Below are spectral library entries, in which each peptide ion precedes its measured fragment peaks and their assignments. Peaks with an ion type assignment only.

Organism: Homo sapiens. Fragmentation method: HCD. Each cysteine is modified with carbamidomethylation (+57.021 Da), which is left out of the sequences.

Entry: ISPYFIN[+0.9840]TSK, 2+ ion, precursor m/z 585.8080
84.081 (109) "K-NH3 immonium"
86.097 (999) "L/I immonium"
120.081 (167) "F immonium"
129.103 (245) "y1-H2O"
130.087 (68) "y1-NH3"
136.076 (369) "Y immonium"
147.113 (135) "y1"
157.098 (28) "internal SP-CO"
173.129 (245) "a2"
185.092 (32) "internal SP"
201.124 (205) "b2"
233.129 (409) "internal PY-CO"
261.124 (236) "internal PY"
335.193 (175) "y3"
408.190 (126) "internal PYF"
450.219 (227) "y4"
485.748 (380) "y8^2+"
529.264 (33) "y9^2+"
563.303 (201) "y5"
636.304 (32) "internal PYFIN[+0.9840]"
692.357 (24) "y6-H2O"
710.372 (409) "y6"
873.438 (268) "y7"
970.487 (210) "y8"
1057.516 (27) "y9"
Conf.: 99%

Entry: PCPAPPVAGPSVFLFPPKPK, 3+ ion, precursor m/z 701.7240
147.113 (152) "y1"
226.155 (156) "y2-H2O"
230.096 (369) "a2"
244.166 (245) "y2"
258.091 (564) "b2"
294.182 (125) "internal PPV"
323.208 (458) "internal PPK"
365.221 (112) "internal APPV"
426.181 (282) "b4"
469.315 (99) "y4"
523.232 (155) "b5"
566.367 (999) "y5"
713.438 (328) "y6"
719.356 (278) "b7"
782.455 (350) "y15-NH3^2+"
790.394 (243) "b8"
826.524 (188) "y7"
839.493 (724) "y16^2+"
847.415 (264) "b9"
973.592 (349) "y8"
1256.742 (111) "y11"
1313.766 (122) "y12"
1384.807 (115) "y13"
Conf.: 99%

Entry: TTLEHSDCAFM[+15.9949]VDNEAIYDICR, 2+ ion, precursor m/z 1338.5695
110.071 (560) "H immonium"
120.081 (208) "F immonium"
175.119 (349) "y1"
298.175 (147) "b3-H2O"
335.150 (290) "y2"
340.125 (125) "internal HSD"
448.232 (999) "y3"
554.293 (366) "a5"
563.259 (420) "y4"
582.287 (341) "b5"
669.314 (279) "b6"
726.323 (683) "y5"
784.345 (362) "b7"
839.400 (284) "y6"
910.443 (407) "y7"
944.374 (173) "b8"
1015.410 (268) "b9"
1039.496 (212) "y8"
1084.452 (193) "y18-CH4SO^2+"
1116.450 (175) "y18^2+"
1153.527 (678) "y9"
1162.477 (338) "b10"
1268.554 (397) "y10"
1306.571 (641) "prec-CH4SO^2+"
1367.607 (262) "y11"
1450.659 (262) "y12-CH4SO"
1597.737 (206) "y13-CH4SO"
2030.845 (180) "y17-CH4SO"
Conf.: 99%

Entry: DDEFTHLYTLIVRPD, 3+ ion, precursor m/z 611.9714
187.144 (83) "internal TL-CO"
203.066 (208) "a2"
215.139 (68) "internal TL"
231.060 (273) "b2"
231.097 (143) "y2"
239.113 (95) "internal TH"
251.150 (76) "internal HL"
352.197 (69) "internal THL"
360.104 (119) "b3"
369.261 (75) "internal IVR"
386.180 (63) "internal FTH"
387.198 (160) "y3"
486.267 (899) "y4"
599.351 (999) "y5"
613.847 (91) "y10^2+"
712.435 (432) "y6"
727.264 (81) "b6-H2O"
745.271 (174) "b6"
793.421 (77) "y13-H2O^2+"
802.428 (96) "y13^2+"
813.482 (394) "y7"
830.365 (66) "a7"
858.359 (269) "b7"
958.540 (62) "y8-H2O"
976.547 (371) "y8"
1021.423 (160) "b8"
1089.631 (219) "y9"
1104.462 (282) "b9-H2O"
1122.474 (133) "b9"
Conf.: 99%

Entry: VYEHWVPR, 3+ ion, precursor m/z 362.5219
84.045 (47) "E-H2O immonium"
110.072 (500) "H immonium"
136.076 (702) "Y immonium"
159.092 (120) "W immonium"
175.119 (214) "y1"
235.145 (188) "a2"
249.098 (205) "internal EH-H2O"
255.144 (143) "y2-NH3"
265.118 (153) "internal YE-CO"
267.108 (144) "internal EH"
272.172 (429) "y2"
293.113 (47) "internal YE"
324.145 (50) "internal HW"
347.692 (999) "y5^2+"
371.239 (369) "y3"
403.208 (179) "y6-H2O^2+"
412.163 (64) "internal YEH-H2O"
412.213 (156) "y6^2+"
430.172 (195) "internal YEH"
493.745 (452) "y7^2+"
557.319 (822) "y4"
694.377 (257) "y5"
Conf.: 99%